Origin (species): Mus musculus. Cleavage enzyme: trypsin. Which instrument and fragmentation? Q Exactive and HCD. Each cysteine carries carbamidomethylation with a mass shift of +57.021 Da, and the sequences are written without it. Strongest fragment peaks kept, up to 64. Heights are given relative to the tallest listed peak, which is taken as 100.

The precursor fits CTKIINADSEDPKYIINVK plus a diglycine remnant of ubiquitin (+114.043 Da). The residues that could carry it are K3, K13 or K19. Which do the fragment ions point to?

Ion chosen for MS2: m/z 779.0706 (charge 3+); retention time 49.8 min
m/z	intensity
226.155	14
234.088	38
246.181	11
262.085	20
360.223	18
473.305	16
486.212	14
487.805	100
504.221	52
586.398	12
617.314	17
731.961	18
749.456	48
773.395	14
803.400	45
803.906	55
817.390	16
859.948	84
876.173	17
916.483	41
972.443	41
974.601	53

The residue carrying it is K3: CTK[+114.0429]IINADSEDPKYIINVK. y_8²⁺ at 487.805, y_15²⁺ at 859.948 and y_8 at 974.601 can be matched with the modification on K3, but not with it on K13. On the basis of y_8²⁺ at 487.805, y_15²⁺ at 859.948 and y_8 at 974.601, the site that fits is K3, not K19.

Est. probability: 99%
Matched peaks: PK internal at 226.155 | a_2 at 234.088 | y_2 at 246.181 | b_2 at 262.085 | y_3 at 360.223 | y_4 at 473.305 | b_3-H2O at 486.212 | y_8²⁺ at 487.805 | b_3 at 504.221 | y_5 at 586.398 | b_4 at 617.314 | y_6 at 749.456 | prec-NH3³⁺ at 773.395 | y_14²⁺ at 803.400 | y_14²⁺ isotope at 803.906 | y_15²⁺ at 859.948 | y_16²⁺ at 916.483 | y_8 at 974.601